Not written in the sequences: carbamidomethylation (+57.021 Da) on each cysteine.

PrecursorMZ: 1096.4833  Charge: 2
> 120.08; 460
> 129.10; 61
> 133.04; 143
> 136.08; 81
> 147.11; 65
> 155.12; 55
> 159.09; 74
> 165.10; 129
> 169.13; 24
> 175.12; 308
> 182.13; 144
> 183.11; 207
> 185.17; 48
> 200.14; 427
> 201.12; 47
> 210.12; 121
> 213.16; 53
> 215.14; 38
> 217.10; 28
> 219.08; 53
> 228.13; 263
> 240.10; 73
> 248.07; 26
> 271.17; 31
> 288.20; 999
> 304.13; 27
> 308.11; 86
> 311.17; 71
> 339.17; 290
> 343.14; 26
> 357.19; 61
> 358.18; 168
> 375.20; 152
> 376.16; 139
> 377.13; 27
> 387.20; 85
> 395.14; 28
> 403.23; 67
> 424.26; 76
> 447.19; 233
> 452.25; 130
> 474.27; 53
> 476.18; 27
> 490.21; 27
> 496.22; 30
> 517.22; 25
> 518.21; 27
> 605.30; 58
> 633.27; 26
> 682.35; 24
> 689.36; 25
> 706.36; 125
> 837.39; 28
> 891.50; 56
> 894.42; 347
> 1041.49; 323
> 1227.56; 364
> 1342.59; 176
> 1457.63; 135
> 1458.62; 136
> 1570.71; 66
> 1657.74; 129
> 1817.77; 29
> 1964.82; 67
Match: QVFCSIDDWFGMTMADIR
Assignment confidence: firm, 99%
Share of listed intensity explained: 70%
What each peak is: 120.08 -> Imm-F, 133.04 -> Imm-C(cam), 159.09 -> Imm-W, 175.12 -> y1, 183.11 -> SI-H2O internal, 200.14 -> a2, 201.12 -> SI internal, 210.12 -> b2-H2O, 228.13 -> b2, 248.07 -> CS internal, 288.20 -> y2, 308.11 -> FC internal, 357.19 -> b3-H2O, 358.18 -> b3-NH3, 375.20 -> b3, 377.13 -> FCS-H2O internal, 395.14 -> FCS internal, 403.23 -> y3, 474.27 -> y4, 476.18 -> CSID internal, 517.22 -> b4-H2O, 518.21 -> b4-NH3, 837.39 -> y7, 894.42 -> y8, 1041.49 -> y9, 1227.56 -> y10, 1342.59 -> y11, 1457.63 -> y12, 1458.62 -> y12 iso1, 1570.71 -> y13, 1657.74 -> y14, 1817.77 -> y15

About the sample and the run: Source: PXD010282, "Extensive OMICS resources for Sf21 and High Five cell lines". Organisms in this study: Spodoptera frugiperda and Trichoplusia ni. Experimental condition: strain: Sf21; material: cells; extract: tryptic peptides, high pH reversed-phase prefractionated; method: MaxQuant Andromeda peak list, HCD FTMS. The proteins had been digested by trypsin. The peak lists were processed by MaxQuant, which moves fragments of known charge to their 1+ m/z.